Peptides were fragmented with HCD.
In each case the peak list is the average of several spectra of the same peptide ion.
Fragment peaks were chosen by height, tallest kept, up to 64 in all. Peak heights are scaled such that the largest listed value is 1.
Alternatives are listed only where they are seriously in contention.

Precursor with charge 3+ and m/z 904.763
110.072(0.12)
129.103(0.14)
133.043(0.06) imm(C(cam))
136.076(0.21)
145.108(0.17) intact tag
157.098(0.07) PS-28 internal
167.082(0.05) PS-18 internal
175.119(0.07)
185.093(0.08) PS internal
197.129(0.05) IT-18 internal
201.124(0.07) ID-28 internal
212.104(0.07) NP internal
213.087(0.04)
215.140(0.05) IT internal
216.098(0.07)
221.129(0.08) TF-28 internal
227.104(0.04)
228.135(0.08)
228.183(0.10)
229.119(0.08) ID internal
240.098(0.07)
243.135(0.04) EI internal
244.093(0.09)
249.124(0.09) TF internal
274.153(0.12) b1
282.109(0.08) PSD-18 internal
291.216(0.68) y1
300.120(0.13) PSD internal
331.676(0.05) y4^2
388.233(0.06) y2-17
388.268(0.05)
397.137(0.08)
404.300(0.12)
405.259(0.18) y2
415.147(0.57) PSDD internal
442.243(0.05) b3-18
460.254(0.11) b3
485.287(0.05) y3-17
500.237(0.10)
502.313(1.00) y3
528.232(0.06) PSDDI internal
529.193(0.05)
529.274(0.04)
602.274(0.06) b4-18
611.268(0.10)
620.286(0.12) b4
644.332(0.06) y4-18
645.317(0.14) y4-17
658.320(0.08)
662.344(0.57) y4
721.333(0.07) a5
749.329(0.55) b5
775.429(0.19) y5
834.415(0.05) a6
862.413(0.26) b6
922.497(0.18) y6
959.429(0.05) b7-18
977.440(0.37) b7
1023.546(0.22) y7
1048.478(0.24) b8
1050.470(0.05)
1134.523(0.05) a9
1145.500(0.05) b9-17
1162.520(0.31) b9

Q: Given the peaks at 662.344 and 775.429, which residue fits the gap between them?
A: Here the gap is 113.085, a match for leucine or isoleucine (L/I) with its residue mass of 113.084.

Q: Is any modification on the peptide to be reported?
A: Yes. Modification list: an iTRAQ 4-plex tag on the N-terminus, carbamidomethylation on C4, carbamidomethylation on C18 and an iTRAQ 4-plex tag on K21.

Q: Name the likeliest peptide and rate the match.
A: (+144.10)-EVSC(+57.02)EIDANPSDDITFIC(+57.02)PNK(+144.10)
Confidence in the match: 99%